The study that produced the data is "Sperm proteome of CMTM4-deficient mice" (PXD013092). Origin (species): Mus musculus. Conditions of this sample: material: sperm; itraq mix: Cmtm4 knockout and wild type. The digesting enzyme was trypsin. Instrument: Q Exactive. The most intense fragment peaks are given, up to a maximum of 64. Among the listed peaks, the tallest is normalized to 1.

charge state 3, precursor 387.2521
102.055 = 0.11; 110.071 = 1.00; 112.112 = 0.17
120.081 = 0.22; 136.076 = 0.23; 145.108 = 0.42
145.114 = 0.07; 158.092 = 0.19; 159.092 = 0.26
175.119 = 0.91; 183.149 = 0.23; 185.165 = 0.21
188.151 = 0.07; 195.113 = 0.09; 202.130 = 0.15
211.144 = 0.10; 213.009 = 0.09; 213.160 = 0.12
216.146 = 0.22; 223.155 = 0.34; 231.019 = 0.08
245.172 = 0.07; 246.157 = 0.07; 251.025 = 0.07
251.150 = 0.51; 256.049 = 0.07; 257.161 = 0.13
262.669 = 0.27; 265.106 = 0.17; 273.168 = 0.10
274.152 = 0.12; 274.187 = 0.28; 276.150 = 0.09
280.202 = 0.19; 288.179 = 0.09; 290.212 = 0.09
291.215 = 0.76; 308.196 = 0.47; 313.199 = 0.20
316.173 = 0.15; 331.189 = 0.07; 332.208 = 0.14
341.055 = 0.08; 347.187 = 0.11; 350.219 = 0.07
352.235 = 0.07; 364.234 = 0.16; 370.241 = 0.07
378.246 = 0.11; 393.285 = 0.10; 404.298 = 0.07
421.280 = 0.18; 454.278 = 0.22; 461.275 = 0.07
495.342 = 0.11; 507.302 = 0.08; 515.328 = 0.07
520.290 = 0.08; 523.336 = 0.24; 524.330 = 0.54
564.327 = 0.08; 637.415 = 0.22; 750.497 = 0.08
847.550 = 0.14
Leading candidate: [iTRAQ4plex]-APPLLHLVR, probability 99%
Precursor error: -1.2 ppm
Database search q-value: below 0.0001
Protein's organism: Mus musculus
Precursor neutral mass: 1158.734 Da
Residues whose order the peaks leave open: H6-L7
Peak identities:
102.055 = 0.11 = ?; 110.071 = 1.00 = imm H; 112.112 = 0.17 = ?
120.081 = 0.22 = ?; 136.076 = 0.23 = ?; 145.108 = 0.42 = cleaved tag
145.114 = 0.07 = ?; 158.092 = 0.19 = y1-NH3+; 159.092 = 0.26 = ?
175.119 = 0.91 = y1+; 183.149 = 0.23 = ?; 185.165 = 0.21 = ?
188.151 = 0.07 = a1+; 195.113 = 0.09 = ?; 202.130 = 0.15 = ?
211.144 = 0.10 = ?; 213.009 = 0.09 = ?; 213.160 = 0.12 = ?
216.146 = 0.22 = b1+; 223.155 = 0.34 = ?; 231.019 = 0.08 = ?
245.172 = 0.07 = ?; 246.157 = 0.07 = ?; 251.025 = 0.07 = ?
251.150 = 0.51 = ?; 256.049 = 0.07 = ?; 257.161 = 0.13 = y2-NH3+
262.669 = 0.27 = y4++; 265.106 = 0.17 = ?; 273.168 = 0.10 = ?
274.152 = 0.12 = ?; 274.187 = 0.28 = y2+; 276.150 = 0.09 = ?
280.202 = 0.19 = ?; 288.179 = 0.09 = ?; 290.212 = 0.09 = ?
291.215 = 0.76 = ?; 308.196 = 0.47 = internal-PPL; 313.199 = 0.20 = b2+
316.173 = 0.15 = ?; 331.189 = 0.07 = ?; 332.208 = 0.14 = ?
341.055 = 0.08 = ?; 347.187 = 0.11 = ?; 350.219 = 0.07 = internal-HLV
352.235 = 0.07 = ?; 364.234 = 0.16 = internal-LLH; 370.241 = 0.07 = y3-NH3+
378.246 = 0.11 = ?; 393.285 = 0.10 = ?; 404.298 = 0.07 = ?
421.280 = 0.18 = internal-PPLL; 454.278 = 0.22 = ?; 461.275 = 0.07 = ?
495.342 = 0.11 = a4+; 507.302 = 0.08 = y4-NH3+; 515.328 = 0.07 = ?
520.290 = 0.08 = ?; 523.336 = 0.24 = b4+; 524.330 = 0.54 = y4+
564.327 = 0.08 = ?; 637.415 = 0.22 = y5+; 750.497 = 0.08 = y6+
847.550 = 0.14 = y7+